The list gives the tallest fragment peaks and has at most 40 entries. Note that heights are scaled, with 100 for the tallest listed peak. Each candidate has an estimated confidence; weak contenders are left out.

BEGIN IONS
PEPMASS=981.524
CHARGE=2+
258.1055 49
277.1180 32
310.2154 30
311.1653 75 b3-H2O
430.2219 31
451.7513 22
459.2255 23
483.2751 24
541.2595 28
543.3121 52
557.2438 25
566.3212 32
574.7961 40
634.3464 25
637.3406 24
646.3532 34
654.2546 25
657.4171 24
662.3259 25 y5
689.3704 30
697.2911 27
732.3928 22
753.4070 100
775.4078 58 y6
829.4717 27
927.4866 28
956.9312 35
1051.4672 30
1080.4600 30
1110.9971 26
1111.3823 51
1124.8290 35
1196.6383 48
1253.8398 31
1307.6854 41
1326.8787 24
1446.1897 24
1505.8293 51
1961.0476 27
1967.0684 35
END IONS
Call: ISQEPVLFATTIMENIR (60%); TQVSRTRM[Oxidation]AVVDTVIGGR (10%); other (30%)
The evidence is split between these peptides.
Measured neutral mass: 1961.033 Da

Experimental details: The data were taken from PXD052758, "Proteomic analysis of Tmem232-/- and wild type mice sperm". The specimen is from Mus musculus. The sample: material: sperm from caudal epididymis; time: 8 weeks old; multiplexed genotypes: Tmem232 knockout and wild type. Protein cleavage by trypsin. Instrument of acquisition: timsTOF Pro. Fragment m/z values are singly charged equivalents where a charge could be assigned, and as recorded otherwise.